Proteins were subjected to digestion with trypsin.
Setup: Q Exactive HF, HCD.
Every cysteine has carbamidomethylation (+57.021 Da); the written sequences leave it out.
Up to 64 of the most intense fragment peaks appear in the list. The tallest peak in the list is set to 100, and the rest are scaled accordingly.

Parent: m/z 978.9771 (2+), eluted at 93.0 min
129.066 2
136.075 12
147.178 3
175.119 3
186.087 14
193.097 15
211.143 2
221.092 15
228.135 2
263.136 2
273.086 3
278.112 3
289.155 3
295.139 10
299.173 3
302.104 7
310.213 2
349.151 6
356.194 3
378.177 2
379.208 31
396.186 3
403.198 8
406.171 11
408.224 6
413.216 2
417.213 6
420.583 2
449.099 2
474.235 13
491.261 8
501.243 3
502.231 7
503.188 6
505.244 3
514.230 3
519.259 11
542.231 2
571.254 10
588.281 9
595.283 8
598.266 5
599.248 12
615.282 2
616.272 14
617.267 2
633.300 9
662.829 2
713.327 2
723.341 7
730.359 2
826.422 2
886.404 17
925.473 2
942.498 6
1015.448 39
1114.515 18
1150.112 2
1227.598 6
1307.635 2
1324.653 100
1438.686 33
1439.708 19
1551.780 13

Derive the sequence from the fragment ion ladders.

Converting the precursor at m/z 978.9771 (2+) to neutral mass gives 1955.940 Da.

Stepping through the y ions from the C-terminus, beginning from water plus a proton (19.018):
y1 175.119: +156.101 = R
y3 379.208: +204.089 = a gap that fits F + G (order open)
y5 595.283: +216.075 = a gap that fits D + T, or E + S (order open)
y6 723.341: +128.058 = Q
y7 886.404: +163.063 = Y
y8 1015.448: +129.044 = E
y9 1114.515: +99.067 = V
y10 1227.598: +113.083 = L/I
y11 1324.653: +97.055 = P
y12 1438.686: +114.033 = N
y13 1551.780: +113.094 = L/I
From the last y ion to the intact peptide (MH+): 405.17 = an open gap

Stepping through the b ions from the N-terminus, beginning from a proton (1.007):
b2 221.092: +220.085 = a gap that fits G + Y (order open)
b3 278.112: +57.020 = G
b4 406.171: +128.059 = Q
b5 519.259: +113.088 = L/I
b6 633.300: +114.041 = N
b? 942.498: +309.198 = an open gap

So far the sequence reads [220.085 Da]GQLNPLVEYQ[216.075 Da][204.089 Da]R, with masses in place of the unread parts. L = Leu or Ile.

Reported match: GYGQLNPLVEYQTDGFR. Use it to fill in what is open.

GY accounts for the 220.085 gap (calc. 220.085).
TD accounts for the 216.075 gap (calc. 216.075).
GF accounts for the 204.089 gap (calc. 204.090).
The whole peptide comes to 1955.938 Da, against 1955.940 measured.

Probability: 0.99
Fragment ions:
* 1324.653 = y11
* 1015.448 = y8
* 1438.686 = y12
* 379.208 = y3
* 1114.515 = y9
* 886.404 = y7
* 221.092 = b2
* 193.097 = a2
* 616.272 = b6-NH3
* 186.087 = internal-GQ
* 1551.780 = y13
* 136.075 = Y immonium
* 406.171 = b4
* 519.259 = b5
* 633.300 = b6
* 491.261 = a5
* 595.283 = y5
* 502.231 = b5-NH3
* 723.341 = y6
* 942.498 = b9
* 349.151 = internal-YGQ
* 1227.598 = y10
* 278.112 = b3
* 299.173 = internal-GQL
* 501.243 = b5-H2O
* 175.119 = y1
* 356.194 = internal-QLN
* 1307.635 = y11-NH3
* 228.135 = internal-LN
* 925.473 = b9-NH3
* 662.829 = y11++
* 713.327 = b7-NH3
* 413.216 = internal-GQLN
* 378.177 = a4
* 310.213 = internal-PLV
* 211.143 = internal-PL
* 615.282 = b6-H2O